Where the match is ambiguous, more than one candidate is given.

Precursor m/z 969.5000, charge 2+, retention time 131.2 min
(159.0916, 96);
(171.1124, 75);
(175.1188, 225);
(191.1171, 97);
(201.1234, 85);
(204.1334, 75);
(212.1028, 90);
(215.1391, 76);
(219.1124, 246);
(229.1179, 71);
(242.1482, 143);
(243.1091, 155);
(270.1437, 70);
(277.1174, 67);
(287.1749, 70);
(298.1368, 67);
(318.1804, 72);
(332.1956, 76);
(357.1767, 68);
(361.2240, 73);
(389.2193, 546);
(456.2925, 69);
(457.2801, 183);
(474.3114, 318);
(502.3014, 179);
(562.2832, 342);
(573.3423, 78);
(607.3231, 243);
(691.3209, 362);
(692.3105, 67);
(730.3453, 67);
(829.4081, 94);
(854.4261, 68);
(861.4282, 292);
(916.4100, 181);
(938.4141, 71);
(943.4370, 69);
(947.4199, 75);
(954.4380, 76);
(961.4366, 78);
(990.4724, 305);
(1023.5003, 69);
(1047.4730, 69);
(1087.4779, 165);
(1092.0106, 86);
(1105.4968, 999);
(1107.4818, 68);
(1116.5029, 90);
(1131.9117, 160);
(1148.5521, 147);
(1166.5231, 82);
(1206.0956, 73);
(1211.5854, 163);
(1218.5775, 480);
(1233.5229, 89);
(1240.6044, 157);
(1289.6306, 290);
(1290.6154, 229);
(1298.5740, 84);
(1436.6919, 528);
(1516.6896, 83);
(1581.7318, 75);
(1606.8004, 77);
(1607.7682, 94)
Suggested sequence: FALGIFAIN(+0.98)EAVESGDVGK
Confidence: 0.99
Calculated mass: 1936.9782 Da | Share of listed intensity explained: 55% | Bond coverage: 12 of 18 | From protein: Ras GTPase-activating-like protein IQGAP1 (IQGAP1, P46940) | Organism: Homo sapiens | Measured neutral mass: 1936.985 Da | Residues the ladder does not order: F1-A2, A11-V12, S14-V17, G18-K19
Labelled peaks:
(159.0916, 96) ?;
(171.1124, 75) int(LG);
(175.1188, 225) ?;
(191.1171, 97) a2;
(201.1234, 85) int(IN(+0.98)-CO);
(204.1334, 75) y2;
(212.1028, 90) ?;
(215.1391, 76) ?;
(219.1124, 246) b2;
(229.1179, 71) int(IN(+0.98));
(242.1482, 143) int(ALG);
(243.1091, 155) ?;
(270.1437, 70) ?;
(277.1174, 67) ?;
(287.1749, 70) ?;
(298.1368, 67) ?;
(318.1804, 72) int(GIF);
(332.1956, 76) b3;
(357.1767, 68) ?;
(361.2240, 73) a4;
(389.2193, 546) b4;
(456.2925, 69) ?;
(457.2801, 183) ?;
(474.3114, 318) ?;
(502.3014, 179) b5;
(562.2832, 342) y6;
(573.3423, 78) ?;
(607.3231, 243) ?;
(691.3209, 362) y7;
(692.3105, 67) ?;
(730.3453, 67) ?;
(829.4081, 94) ?;
(854.4261, 68) ?;
(861.4282, 292) y9;
(916.4100, 181) ?;
(938.4141, 71) ?;
(943.4370, 69) ?;
(947.4199, 75) ?;
(954.4380, 76) ?;
(961.4366, 78) ?;
(990.4724, 305) y10;
(1023.5003, 69) ?;
(1047.4730, 69) ?;
(1087.4779, 165) y11-H2O;
(1092.0106, 86) ?;
(1105.4968, 999) y11;
(1107.4818, 68) ?;
(1116.5029, 90) ?;
(1131.9117, 160) ?;
(1148.5521, 147) ?;
(1166.5231, 82) ?;
(1206.0956, 73) ?;
(1211.5854, 163) ?;
(1218.5775, 480) y12;
(1233.5229, 89) ?;
(1240.6044, 157) ?;
(1289.6306, 290) y13;
(1290.6154, 229) ?;
(1298.5740, 84) ?;
(1436.6919, 528) y14;
(1516.6896, 83) ?;
(1581.7318, 75) ?;
(1606.8004, 77) y16;
(1607.7682, 94) ?

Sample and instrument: The sample is from Homo sapiens. Sample details: material: monocyte culture supernatant (secretome); method: SDS-PAGE in-gel digest, nanoLC-MS/MS Q Exactive HCD, label-free. Protease: trypsin. For these spectra the fragmentation method was HCD.